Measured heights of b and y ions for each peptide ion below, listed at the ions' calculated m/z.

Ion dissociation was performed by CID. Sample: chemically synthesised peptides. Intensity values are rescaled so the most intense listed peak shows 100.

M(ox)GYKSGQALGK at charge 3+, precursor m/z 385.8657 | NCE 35
[147.113]=8 [y1]
[159.113]=7 [y3²⁺]
[194.631]=18 [y4²⁺]
[204.134]=47 [y2]
[205.064]=10 [b2]
[292.131]=6 [b5²⁺]
[317.218]=50 [y3]
[320.642]=10 [b6²⁺]
[368.127]=50 [b3]
[388.255]=22 [y4]
[394.735]=24 [y8²⁺]
[420.189]=18 [b8²⁺]
[476.267]=67 [y9²⁺]
[476.731]=67 [b9²⁺]
[496.222]=12 [b4]
[504.777]=100 [y10²⁺]
[505.242]=65 [b10²⁺]
[516.314]=9 [y5]
[573.336]=5 [y6]
[583.254]=2 [b5]
[640.276]=4 [b6]
[660.367]=15 [y7]
[768.334]=4 [b7]
[788.462]=1 [y8]
[839.372]=5 [b8]

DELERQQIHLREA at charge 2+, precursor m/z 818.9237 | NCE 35
[245.077]=1 [b2]
[358.161]=1 [b3]
[375.199]=2 [y3]
[386.185]=1 [b6²⁺]
[450.215]=1 [b7²⁺]
[487.203]=1 [b4]
[488.283]=4 [y4]
[506.757]=1 [b8²⁺]
[575.826]=24 [y9²⁺]
[625.342]=8 [y5]
[631.828]=4 [b10²⁺]
[640.347]=3 [y10²⁺]
[643.305]=5 [b5]
[696.889]=33 [y11²⁺]
[709.879]=11 [b11²⁺]
[738.426]=5 [y6]
[761.410]=100 [y12²⁺]
[771.363]=2 [b6]
[774.400]=19 [b12²⁺]
[866.484]=4 [y7]
[899.422]=3 [b7]
[994.543]=7 [y8]
[1012.506]=6 [b8]
[1149.565]=4 [b9]
[1150.644]=1 [y9]
[1262.649]=3 [b10]
[1279.687]=1 [y10]

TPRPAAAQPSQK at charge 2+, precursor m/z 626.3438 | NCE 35
[275.171]=5 [y2]
[333.190]=1 [b7²⁺]
[355.209]=7 [b3]
[362.203]=3 [y3]
[365.198]=1 [y7²⁺]
[397.219]=3 [b8²⁺]
[445.746]=1 [b9²⁺]
[459.256]=51 [y4]
[489.262]=3 [b10²⁺]
[523.299]=2 [b5]
[527.294]=8 [y10²⁺]
[553.291]=2 [b11²⁺]
[587.315]=4 [y5]
[594.336]=11 [b6]
[658.352]=3 [y6]
[665.373]=11 [b7]
[729.389]=2 [y7]
[793.432]=100 [b8]
[890.484]=2 [b9]
[897.479]=17 [y9]
[977.516]=11 [b10]
[1053.580]=1 [y10]
[1105.575]=14 [b11]

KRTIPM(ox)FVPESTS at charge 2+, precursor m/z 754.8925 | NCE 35
[285.203]=1 [b2]
[294.130]=3 [y3]
[372.215]=2 [b6²⁺]
[386.251]=1 [b3]
[423.172]=2 [y4]
[495.284]=4 [b8²⁺]
[499.335]=13 [b4]
[520.225]=63 [y5]
[543.810]=3 [b9²⁺]
[596.388]=3 [b5]
[608.331]=12 [b10²⁺]
[619.293]=9 [y6]
[651.847]=7 [b11²⁺]
[690.845]=5 [y12²⁺]
[702.371]=51 [b12²⁺]
[743.423]=4 [b6]
[766.362]=1 [y7]
[890.492]=7 [b7]
[913.397]=1 [y8]
[989.560]=100 [b8]
[1010.450]=16 [y9]
[1086.613]=1 [b9]
[1123.534]=1 [y10]
[1215.655]=2 [b10]
[1224.582]=1 [y11]
[1302.688]=1 [b11]
[1380.683]=4 [y12]

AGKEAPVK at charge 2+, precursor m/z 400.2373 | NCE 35
[129.066]=40 [b2]
[147.113]=27 [y1]
[207.639]=1 [y4²⁺]
[229.124]=3 [b5²⁺]
[246.181]=4 [y2]
[257.161]=2 [b3]
[272.160]=20 [y5²⁺]
[327.184]=7 [b7²⁺]
[343.234]=14 [y3]
[414.271]=5 [y4]
[543.314]=7 [y5]
[554.293]=4 [b6]
[653.362]=100 [b7]
[671.409]=23 [y6]
[728.430]=1 [y7]

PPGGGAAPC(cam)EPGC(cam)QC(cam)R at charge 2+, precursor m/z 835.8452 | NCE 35
[252.134]=1 [b3]
[309.156]=1 [b4]
[335.150]=1 [y2]
[366.177]=3 [b5]
[437.214]=9 [b6]
[463.208]=2 [y3]
[508.251]=23 [b7]
[582.223]=9 [y9²⁺]
[605.304]=1 [b8]
[617.742]=2 [y10²⁺]
[623.239]=1 [y4]
[653.260]=1 [y11²⁺]
[680.260]=2 [y5]
[710.282]=1 [y13²⁺]
[738.792]=2 [y14²⁺]
[765.335]=3 [b9]
[777.313]=68 [y6]
[787.319]=34 [y15²⁺]
[894.377]=24 [b10]
[906.356]=7 [y7]
[991.430]=1 [b11]
[1048.452]=1 [b12]
[1066.386]=4 [y8]
[1163.439]=100 [y9]
[1208.482]=1 [b13]
[1234.476]=18 [y10]
[1305.513]=3 [y11]
[1336.541]=1 [b14]
[1362.535]=3 [y12]
[1419.556]=3 [y13]
[1476.578]=6 [y14]
[1496.572]=1 [b15]
[1573.630]=3 [y15]

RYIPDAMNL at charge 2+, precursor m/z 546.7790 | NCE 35
[246.145]=24 [y2]
[265.658]=1 [b4²⁺]
[320.172]=2 [b2]
[323.171]=2 [b5²⁺]
[377.185]=7 [y3]
[424.210]=14 [b7²⁺]
[433.256]=100 [b3]
[448.222]=4 [y4]
[481.232]=68 [b8²⁺]
[530.309]=14 [b4]
[563.249]=1 [y5]
[645.336]=7 [b5]
[660.302]=52 [y6]
[716.373]=23 [b6]
[773.386]=1 [y7]
[847.413]=45 [b7]
[936.450]=1 [y8]
[961.456]=16 [b8]

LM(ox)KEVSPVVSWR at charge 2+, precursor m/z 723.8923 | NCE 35
[261.127]=14 [b2]
[352.686]=1 [b6²⁺]
[361.198]=5 [y2]
[372.214]=2 [y6²⁺]
[389.222]=8 [b3]
[401.212]=1 [b7²⁺]
[415.730]=1 [y7²⁺]
[448.230]=26 [y3]
[465.264]=2 [y8²⁺]
[500.281]=6 [b9²⁺]
[518.264]=24 [b4]
[543.797]=2 [b10²⁺]
[547.299]=12 [y4]
[593.833]=94 [y10²⁺]
[617.333]=31 [b5]
[646.367]=5 [y5]
[667.350]=36 [y11²⁺]
[704.365]=22 [b6]
[743.420]=55 [y6]
[801.417]=2 [b7]
[830.452]=100 [y7]
[900.486]=4 [b8]
[929.520]=76 [y8]
[999.554]=15 [b9]
[1058.563]=70 [y9]
[1086.586]=4 [b10]
[1186.658]=35 [y10]
[1272.666]=5 [b11]